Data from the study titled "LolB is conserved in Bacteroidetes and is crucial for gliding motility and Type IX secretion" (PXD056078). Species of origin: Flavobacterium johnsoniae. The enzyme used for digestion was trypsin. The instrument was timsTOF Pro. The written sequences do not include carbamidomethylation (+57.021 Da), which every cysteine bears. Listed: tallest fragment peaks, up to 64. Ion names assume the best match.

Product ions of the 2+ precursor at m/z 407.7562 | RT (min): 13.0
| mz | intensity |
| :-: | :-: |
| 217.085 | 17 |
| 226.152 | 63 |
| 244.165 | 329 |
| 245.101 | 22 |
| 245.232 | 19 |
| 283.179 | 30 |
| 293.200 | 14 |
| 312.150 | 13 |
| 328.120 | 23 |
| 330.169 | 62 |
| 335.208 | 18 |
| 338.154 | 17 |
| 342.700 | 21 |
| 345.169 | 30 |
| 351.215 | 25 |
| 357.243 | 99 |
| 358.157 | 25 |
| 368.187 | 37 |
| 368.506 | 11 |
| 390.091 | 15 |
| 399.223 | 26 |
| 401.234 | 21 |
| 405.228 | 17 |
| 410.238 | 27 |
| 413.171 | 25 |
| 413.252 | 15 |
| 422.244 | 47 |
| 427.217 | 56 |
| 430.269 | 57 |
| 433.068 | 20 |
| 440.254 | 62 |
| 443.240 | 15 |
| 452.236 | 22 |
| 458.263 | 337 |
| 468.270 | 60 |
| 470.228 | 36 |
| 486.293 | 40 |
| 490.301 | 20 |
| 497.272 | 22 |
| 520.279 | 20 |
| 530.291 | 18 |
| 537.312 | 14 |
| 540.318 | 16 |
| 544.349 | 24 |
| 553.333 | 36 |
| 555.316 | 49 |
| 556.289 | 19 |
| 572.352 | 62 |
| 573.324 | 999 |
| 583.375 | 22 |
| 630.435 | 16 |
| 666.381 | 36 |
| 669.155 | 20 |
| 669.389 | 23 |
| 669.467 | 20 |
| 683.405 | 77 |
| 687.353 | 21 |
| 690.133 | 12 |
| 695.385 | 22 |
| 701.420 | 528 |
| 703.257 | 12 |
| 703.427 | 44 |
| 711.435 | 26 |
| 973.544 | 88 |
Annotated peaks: 244.165 = y2, 330.169 = int SEL, 342.700 = y6-NH3(2+), 351.215 = y6(2+), 357.243 = y3, 427.217 = int SELP, 430.269 = a4, 440.254 = b4-H2O, 458.263 = b4, 486.293 = y4, 553.333 = b5-H2O, 555.316 = y5-H2O, 556.289 = y5-NH3, 573.324 = y5, 683.405 = y6-H2O, 701.420 = y6
Leading candidate: LKSELPK
Match probability: 99%
Modifications: none
Calculated mass: 813.4960 Da
Precursor error: +2.3 ppm
Share of listed intensity explained: 69%
Bonds covered: 5 of 6
Measured neutral mass: 813.498 Da
Residues the ladder does not order: P6-K7